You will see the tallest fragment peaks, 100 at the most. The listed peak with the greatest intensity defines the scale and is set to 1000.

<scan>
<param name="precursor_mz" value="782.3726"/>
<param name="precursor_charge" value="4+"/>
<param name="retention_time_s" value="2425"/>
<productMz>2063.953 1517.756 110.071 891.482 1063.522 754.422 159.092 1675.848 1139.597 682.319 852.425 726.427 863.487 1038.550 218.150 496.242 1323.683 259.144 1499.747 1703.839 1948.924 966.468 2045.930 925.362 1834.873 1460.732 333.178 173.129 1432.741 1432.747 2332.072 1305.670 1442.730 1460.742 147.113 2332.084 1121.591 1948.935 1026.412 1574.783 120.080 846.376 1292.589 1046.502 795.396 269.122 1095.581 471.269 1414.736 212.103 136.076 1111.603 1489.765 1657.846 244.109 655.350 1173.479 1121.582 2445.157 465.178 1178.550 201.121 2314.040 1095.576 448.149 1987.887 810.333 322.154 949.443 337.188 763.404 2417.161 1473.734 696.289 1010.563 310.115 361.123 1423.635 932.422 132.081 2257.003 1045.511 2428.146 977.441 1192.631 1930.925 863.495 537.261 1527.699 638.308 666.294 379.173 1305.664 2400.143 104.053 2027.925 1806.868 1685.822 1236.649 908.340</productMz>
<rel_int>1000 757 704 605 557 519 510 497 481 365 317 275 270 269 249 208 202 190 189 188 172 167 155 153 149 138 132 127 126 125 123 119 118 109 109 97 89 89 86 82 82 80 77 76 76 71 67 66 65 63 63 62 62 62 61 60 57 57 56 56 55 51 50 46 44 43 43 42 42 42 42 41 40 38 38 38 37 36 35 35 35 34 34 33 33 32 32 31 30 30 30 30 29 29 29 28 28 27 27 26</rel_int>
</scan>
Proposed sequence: SLNRPSVHFTPSHGWMNDPNGLWYDAK
Conf.: confident, 99%
Competing matches: none found
Elemental formula: C141H200N40O40S
Theoretical neutral mass: 3125.4566 Da
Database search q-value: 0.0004
Neutral mass: 3125.461 Da
Termini: one end was not made by the enzyme
Peak labels:
  147.113 y_1
  218.150 y_2
  333.178 y_3
  496.242 y_4
  682.319 y_5
  852.425 y_7
  966.468 y_8
  1063.522 y_9
  1178.550 y_10
  1292.589 y_11
  1423.635 y_12
  1987.887 y_17
  201.121 b_2
  471.269 b_4
  655.350 b_6
  754.422 b_7
  891.482 b_8
  1038.550 b_9
  1139.597 b_10
  1236.649 b_11
  1323.683 b_12
  1460.742 b_13
  1517.756 b_14
  1703.839 b_15
  1834.873 b_16
  1948.924 b_17
  2063.953 b_18
  2332.072 b_21
  2445.157 b_22
  949.443 y_8-NH3
  1045.511 y_9-H2O
  1046.502 y_9-NH3
  1121.582 b_10-H2O
  1305.670 b_12-H2O
  1442.730 b_13-H2O
  1499.747 b_14-H2O
  1685.822 b_15-H2O
  1930.925 b_17-H2O
  2045.930 b_18-H2O
  2314.040 b_21-H2O
  2428.146 b_22-NH3
  173.129 a_2
  726.427 a_7
  863.487 a_8
  1111.603 a_10
  1432.747 a_13
  1489.765 a_14
  1675.848 a_15
  2417.161 a_22
  212.103 int(PN)
  244.109 int(GW)
  269.122 int(PNG)
  322.154 int(PSH)
  379.173 int(PSHG)
  465.178 int(WYD)
  696.289 int(PSHGWM)
  104.053 immonium M
  110.071 immonium H
  120.080 immonium F
  136.076 immonium Y
  159.092 immonium W

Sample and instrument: Peptides were generated by digestion with trypsin.